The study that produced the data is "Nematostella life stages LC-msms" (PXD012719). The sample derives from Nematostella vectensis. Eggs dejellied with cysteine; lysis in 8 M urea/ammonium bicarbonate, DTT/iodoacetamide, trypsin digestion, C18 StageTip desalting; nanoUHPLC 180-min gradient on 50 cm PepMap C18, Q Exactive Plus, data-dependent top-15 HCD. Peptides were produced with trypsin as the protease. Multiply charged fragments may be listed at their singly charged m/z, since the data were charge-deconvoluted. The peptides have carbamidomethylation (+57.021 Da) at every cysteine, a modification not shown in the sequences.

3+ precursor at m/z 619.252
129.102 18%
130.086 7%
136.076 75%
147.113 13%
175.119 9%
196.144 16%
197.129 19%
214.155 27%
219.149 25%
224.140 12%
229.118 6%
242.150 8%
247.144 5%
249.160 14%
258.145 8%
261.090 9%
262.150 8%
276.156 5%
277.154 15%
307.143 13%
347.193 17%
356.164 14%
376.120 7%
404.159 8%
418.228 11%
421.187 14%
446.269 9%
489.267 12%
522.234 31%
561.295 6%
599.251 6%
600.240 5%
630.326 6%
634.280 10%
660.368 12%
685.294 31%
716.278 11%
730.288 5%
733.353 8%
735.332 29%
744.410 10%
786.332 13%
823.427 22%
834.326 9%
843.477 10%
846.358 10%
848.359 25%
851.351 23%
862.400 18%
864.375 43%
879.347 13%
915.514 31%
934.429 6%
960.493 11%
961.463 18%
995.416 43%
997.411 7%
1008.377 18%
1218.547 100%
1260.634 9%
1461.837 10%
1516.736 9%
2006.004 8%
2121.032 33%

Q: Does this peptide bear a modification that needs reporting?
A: None to report.

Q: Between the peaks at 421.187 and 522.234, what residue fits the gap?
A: A residue mass of 101.048, that of threonine (T), matches the observed gap of 101.047.

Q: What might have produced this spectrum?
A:
#1 FGMHENYEYYTNCK [99%]

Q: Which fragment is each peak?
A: 129.102 y1-H2O, 130.086 y1-NH3, 136.076 Y immonium, 147.113 y1, 307.143 y2, 404.159 y3-NH3, 421.187 y3, 522.234 y4, 685.294 y5, 716.278 b6, 848.359 y6, 851.351 a7, 879.347 b7, 1008.377 b8

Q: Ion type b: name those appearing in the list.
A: b6, b7 and b8.